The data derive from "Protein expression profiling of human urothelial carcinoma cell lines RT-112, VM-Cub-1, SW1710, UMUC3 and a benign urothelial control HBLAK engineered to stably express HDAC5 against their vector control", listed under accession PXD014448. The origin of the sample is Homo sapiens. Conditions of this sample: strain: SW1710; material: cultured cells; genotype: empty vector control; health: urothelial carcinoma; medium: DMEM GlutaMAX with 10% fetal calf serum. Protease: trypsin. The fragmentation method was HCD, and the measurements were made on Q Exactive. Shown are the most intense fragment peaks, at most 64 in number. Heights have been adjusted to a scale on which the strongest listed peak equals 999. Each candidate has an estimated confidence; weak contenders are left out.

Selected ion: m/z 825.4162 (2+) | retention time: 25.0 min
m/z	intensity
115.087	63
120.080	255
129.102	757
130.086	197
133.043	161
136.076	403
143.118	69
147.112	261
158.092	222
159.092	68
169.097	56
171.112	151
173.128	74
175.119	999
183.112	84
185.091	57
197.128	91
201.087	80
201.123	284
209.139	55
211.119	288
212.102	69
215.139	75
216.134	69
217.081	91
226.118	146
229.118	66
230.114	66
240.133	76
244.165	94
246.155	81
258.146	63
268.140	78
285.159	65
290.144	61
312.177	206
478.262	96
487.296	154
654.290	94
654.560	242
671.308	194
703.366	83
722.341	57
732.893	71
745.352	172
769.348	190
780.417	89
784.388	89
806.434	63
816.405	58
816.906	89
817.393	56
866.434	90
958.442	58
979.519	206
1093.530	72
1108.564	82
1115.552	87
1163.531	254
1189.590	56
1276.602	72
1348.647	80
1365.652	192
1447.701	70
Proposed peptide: (cam)-ARQEELYSELQAR - moderate
Neutral mass: 1648.818 Da
Fragment assignments: 175.119: y(1) | 136.076: Y immonium | 1163.531: b(9) | 158.092: y(1)-NH3 | 979.519: y(8) | 671.308: b(5) | 1365.652: y(11) | 487.296: y(4) | 654.290: b(5)-NH3 | 866.434: y(7) | 816.906: parent-NH3^2 | 784.388: b(6) | 703.366: y(6) | 1108.564: y(9) | 246.155: y(2) | 1348.647: y(11)-NH3 | 268.140: b(2)-NH3 | 1276.602: b(10) | 816.405: parent-H2O^2